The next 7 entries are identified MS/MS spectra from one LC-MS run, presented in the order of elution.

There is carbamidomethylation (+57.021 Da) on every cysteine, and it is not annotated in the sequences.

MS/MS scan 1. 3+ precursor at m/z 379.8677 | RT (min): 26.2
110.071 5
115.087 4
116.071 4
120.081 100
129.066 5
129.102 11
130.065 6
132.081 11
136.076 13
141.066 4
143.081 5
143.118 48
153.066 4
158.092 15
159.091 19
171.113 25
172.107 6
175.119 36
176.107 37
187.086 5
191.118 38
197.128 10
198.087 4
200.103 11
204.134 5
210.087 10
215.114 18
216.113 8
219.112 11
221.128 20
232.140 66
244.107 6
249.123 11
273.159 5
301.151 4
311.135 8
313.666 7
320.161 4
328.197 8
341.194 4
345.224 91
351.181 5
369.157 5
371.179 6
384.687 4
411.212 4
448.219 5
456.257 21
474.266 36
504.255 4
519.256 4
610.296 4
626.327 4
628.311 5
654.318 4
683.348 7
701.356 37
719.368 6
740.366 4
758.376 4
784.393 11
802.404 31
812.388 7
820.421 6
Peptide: VAFTGSTEIGR 99%
Calculated monoisotopic mass: 1136.5826 Da
Matched intensity: 68%
Protein: Aldehyde dehydrogenase, mitochondrial (ALDH2, P05091)
Organism: Homo sapiens
Fragment assignments:
120.081 → immonium F
345.224 → y3+
232.140 → y2+
143.118 → a2+
191.118 → internal AF-CO
701.356 → y7-H2O+
474.266 → y4+
175.119 → y1+
802.404 → y8-H2O+
171.113 → b2+
456.257 → y4-H2O+
221.128 → internal FT-CO
215.114 → y2-NH3+
158.092 → y1-NH3+
249.123 → internal FT
219.112 → internal AF
328.197 → y3-NH3+
820.421 → y8+
719.368 → y7+
351.181 → y7-H2O++
320.161 → internal AFT

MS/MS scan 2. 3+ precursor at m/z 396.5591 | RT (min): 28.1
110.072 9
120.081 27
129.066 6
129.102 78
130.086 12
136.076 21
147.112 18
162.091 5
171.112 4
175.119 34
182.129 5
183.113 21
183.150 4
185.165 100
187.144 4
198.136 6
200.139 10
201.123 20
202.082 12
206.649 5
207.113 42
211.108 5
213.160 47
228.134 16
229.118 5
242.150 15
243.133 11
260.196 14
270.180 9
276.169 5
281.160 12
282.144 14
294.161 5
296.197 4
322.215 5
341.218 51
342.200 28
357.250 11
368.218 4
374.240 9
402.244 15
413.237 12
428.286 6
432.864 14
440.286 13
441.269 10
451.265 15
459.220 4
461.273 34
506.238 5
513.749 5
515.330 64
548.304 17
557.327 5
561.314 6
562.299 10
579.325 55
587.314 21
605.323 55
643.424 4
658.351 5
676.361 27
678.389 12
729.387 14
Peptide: VIQ[Deamidated]VAAGSSNLK 98%
Calculated monoisotopic mass: 1186.6558 Da
Matched intensity: 46%
Protein: Aldehyde dehydrogenase, mitochondrial (ALDH2, P05091)
Organism: Homo sapiens
Fragment assignments:
185.165 → a2+
129.102 → y1-H2O+
605.323 → y6+
213.160 → b2+
461.273 → y4+
342.200 → b3+
676.361 → y7+
587.314 → y6-H2O+
147.112 → y1+
548.304 → y5+
242.150 → internal VAA
729.387 → y8-H2O+
260.196 → y2+
413.237 → internal IQ[Deamidated]VA
130.086 → y1-NH3+
441.269 → b4+
374.240 → y3+
658.351 → y7-H2O+
294.161 → y6-H2O++

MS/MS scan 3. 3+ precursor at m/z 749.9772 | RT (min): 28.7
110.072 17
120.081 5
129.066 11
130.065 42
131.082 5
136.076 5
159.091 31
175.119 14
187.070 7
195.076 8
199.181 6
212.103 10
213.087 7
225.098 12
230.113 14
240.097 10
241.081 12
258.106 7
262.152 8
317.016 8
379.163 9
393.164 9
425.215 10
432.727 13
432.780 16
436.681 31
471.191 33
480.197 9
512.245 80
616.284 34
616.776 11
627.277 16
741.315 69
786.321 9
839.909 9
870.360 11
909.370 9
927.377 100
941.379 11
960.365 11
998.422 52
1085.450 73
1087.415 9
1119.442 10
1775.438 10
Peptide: QESSFSHSSWSAGENDSYSR 99%
Calculated monoisotopic mass: 2246.9101 Da
Matched intensity: 71%
Protein: Hornerin (HRNR, Q86YZ3)
Organism: Homo sapiens
Fragment assignments:
927.377 → y8+
512.245 → y4+
1085.450 → y10+
741.315 → y6+
998.422 → y9+
436.681 → b8-H2O++
159.091 → immonium W
110.072 → immonium H
627.277 → y5+
175.119 → y1+
230.113 → a2+
241.081 → b2-NH3+
225.098 → internal SH
960.365 → b9-NH3+
129.066 → internal AG
870.360 → y7+
425.215 → y3+
240.097 → b2-H2O+
480.197 → b9-H2O++
909.370 → y8-H2O+
393.164 → b7-H2O++
262.152 → y2+
187.070 → internal GE
258.106 → b2+
120.081 → immonium F
136.076 → immonium Y

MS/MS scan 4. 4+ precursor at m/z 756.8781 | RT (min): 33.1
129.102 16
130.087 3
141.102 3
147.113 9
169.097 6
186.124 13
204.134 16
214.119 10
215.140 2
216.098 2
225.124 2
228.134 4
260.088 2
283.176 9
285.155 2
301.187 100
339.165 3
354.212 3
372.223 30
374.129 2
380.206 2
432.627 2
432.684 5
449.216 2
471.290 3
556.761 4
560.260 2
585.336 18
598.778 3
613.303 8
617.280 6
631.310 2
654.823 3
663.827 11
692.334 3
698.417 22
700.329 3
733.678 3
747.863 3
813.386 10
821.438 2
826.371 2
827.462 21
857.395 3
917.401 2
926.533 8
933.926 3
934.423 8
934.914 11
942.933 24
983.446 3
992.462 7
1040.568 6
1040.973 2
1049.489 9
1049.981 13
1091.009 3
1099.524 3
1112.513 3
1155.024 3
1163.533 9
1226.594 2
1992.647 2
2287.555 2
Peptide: KNHKEEMSQLTGQNSGDVNVEINVAPGK as its M+1 isotope 90%
Calculated monoisotopic mass: 3022.4778 Da
Matched intensity: 84%
Protein: Keratin, type I cytoskeletal 9 (KRT9, P35527)
Organism: Homo sapiens
Fragment assignments:
301.187 → y3+
372.223 → y4+
942.933 → b17++
698.417 → y7+
827.462 → y8+
585.336 → y6+
129.102 → y1-H2O+
204.134 → y2+
186.124 → y2-H2O+
663.827 → b11++
214.119 → internal VN
813.386 → b14++
147.113 → y1+
283.176 → y3-H2O+
1049.489 → b19++
1163.533 → b21++
934.423 → b17-NH3++
926.533 → y9+
613.303 → b10++
992.462 → b18++
1040.568 → y10+
169.097 → internal AP
556.761 → b9++
228.134 → internal IN
130.087 → y1-NH3+
471.290 → y5+
141.102 → internal AP-CO
1155.024 → b21-NH3++
692.334 → b12++
1112.513 → b9+
654.823 → b11-H2O++
354.212 → y4-H2O+
933.926 → b17-H2O++
983.446 → b18-H2O++
1040.973 → b19-NH3++
215.140 → internal LT
380.206 → b3+
260.088 → internal SGD
374.129 → internal NSGD
216.098 → internal SQ
449.216 → b7++
285.155 → internal NVA

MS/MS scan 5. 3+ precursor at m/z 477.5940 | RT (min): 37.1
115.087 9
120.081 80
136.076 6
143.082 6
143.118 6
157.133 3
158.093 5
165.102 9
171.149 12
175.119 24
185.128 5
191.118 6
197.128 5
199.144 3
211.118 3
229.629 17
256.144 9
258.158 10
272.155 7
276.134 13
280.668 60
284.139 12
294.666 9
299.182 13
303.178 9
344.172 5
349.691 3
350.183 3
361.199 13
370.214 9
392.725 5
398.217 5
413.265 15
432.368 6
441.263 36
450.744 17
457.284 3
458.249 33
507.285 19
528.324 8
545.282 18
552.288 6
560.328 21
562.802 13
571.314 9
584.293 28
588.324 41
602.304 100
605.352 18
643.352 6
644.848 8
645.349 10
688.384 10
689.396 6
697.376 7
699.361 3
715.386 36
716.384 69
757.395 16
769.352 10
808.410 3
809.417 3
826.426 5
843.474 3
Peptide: AARAAFQLGSPWR 99%
Calculated monoisotopic mass: 1429.7579 Da
Matched intensity: 63%
Protein: Aldehyde dehydrogenase, mitochondrial (ALDH2, P05091)
Organism: Homo sapiens
Fragment assignments:
602.304 → y5+
120.081 → immonium F
716.384 → b7+
588.324 → b6+
715.386 → y6+
458.249 → y3+
584.293 → y5-H2O+
175.119 → y1+
560.328 → a6+
545.282 → y4+
229.629 → y3++
276.134 → internal FQ
361.199 → y2+
299.182 → b3+
284.139 → internal PW
688.384 → a7+
645.349 → y11++ isotope
115.087 → a2+
294.666 → b6++
256.144 → internal PW-CO
644.848 → y11++
697.376 → y6-H2O+
143.082 → b2+
344.172 → y2-NH3+
826.426 → y7-NH3+
158.093 → y1-NH3+
699.361 → b7-NH3+
350.183 → b7-NH3++
349.691 → b7-H2O++

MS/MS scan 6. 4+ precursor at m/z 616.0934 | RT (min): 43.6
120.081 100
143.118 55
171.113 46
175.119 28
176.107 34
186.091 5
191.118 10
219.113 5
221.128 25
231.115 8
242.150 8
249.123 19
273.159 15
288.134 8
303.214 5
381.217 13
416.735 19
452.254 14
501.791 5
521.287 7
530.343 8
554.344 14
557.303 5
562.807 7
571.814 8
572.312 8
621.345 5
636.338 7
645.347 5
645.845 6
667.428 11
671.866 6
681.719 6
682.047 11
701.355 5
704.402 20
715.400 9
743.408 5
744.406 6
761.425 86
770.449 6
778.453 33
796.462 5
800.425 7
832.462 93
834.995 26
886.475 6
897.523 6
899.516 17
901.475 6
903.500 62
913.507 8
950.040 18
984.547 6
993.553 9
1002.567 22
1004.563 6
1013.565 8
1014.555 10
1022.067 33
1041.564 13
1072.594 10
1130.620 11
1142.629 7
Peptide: VAFTGSTEIGRVIQVAAGSSNLKR 99%
Calculated monoisotopic mass: 2460.3449 Da
Matched intensity: 78%
Protein: Aldehyde dehydrogenase, mitochondrial (ALDH2, P05091)
Organism: Homo sapiens
Fragment assignments:
120.081 → immonium F
832.462 → y8+
761.425 → y7+
903.500 → y9+
143.118 → a2+
171.113 → b2+
1022.067 → y20++
778.453 → y15++
175.119 → y1+
834.995 → y16++
221.128 → internal FT-CO
1002.567 → y10+
704.402 → y6+
416.735 → y8++
249.123 → internal FT
950.040 → y18++
899.516 → y17++
452.254 → y9++
381.217 → y7++
1130.620 → y11+
682.047 → y20+++ isotope
1072.594 → y21++
191.118 → internal AF-CO
993.553 → y19++
715.400 → y21+++
231.115 → internal FT-H2O
242.150 → internal IQ
530.343 → y4+
681.719 → y20+++
886.475 → y9-NH3+
743.408 → y7-H2O+
557.303 → y11-NH3++
501.791 → y10++
219.113 → internal AF
303.214 → y2+

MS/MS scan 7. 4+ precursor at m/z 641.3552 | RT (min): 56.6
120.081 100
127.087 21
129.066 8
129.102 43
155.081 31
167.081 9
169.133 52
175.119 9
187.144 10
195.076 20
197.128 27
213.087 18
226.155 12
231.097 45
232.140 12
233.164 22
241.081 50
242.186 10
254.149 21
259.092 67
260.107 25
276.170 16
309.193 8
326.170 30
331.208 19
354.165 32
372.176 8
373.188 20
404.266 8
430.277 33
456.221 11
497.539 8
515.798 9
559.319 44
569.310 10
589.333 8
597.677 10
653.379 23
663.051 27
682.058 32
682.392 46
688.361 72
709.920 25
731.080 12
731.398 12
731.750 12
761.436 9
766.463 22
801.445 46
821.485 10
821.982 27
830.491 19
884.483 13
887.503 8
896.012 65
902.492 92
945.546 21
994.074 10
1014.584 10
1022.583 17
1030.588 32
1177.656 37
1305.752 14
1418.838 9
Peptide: EEIFGPVMQILKFKTIEEVVGR 99%
Calculated monoisotopic mass: 2561.3927 Da
Matched intensity: 85%
Protein: Aldehyde dehydrogenase, mitochondrial (ALDH2, P05091)
Organism: Homo sapiens
Fragment assignments:
120.081 → immonium F
902.492 → y8+
688.361 → y6+
259.092 → b2+
896.012 → y15++
169.133 → internal PV-CO
241.081 → b2-H2O+
801.445 → y7+
682.392 → internal PVMQIL
231.097 → a2+
559.319 → y5+
1177.656 → y10+
430.277 → y4+
354.165 → b3-H2O+
682.058 → y18+++
1030.588 → y9+
155.081 → internal GP
821.982 → y14-NH3++
663.051 → y17+++
197.128 → internal PV
260.107 → internal MQ
709.920 → y12++
653.379 → y11++
766.463 → y13++
127.087 → internal GP-CO
945.546 → y16++
254.149 → internal GPV
373.188 → internal MQI
830.491 → y14++
331.208 → y3+
1022.583 → y18++
276.170 → internal KF
1305.752 → y11+
884.483 → y8-H2O+
232.140 → y2+
731.080 → y19+++
821.485 → y14-H2O++
994.074 → y17++
597.677 → y15+++
242.186 → internal LK
569.310 → internal PVMQI
1418.838 → y12+
175.119 → y1+
515.798 → y9++
372.176 → b3+
887.503 → y15-NH3++
589.333 → y10++
404.266 → internal KFK

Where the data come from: The biological source of the sample is Homo sapiens. Protease: trypsin. Dissociation method: HCD.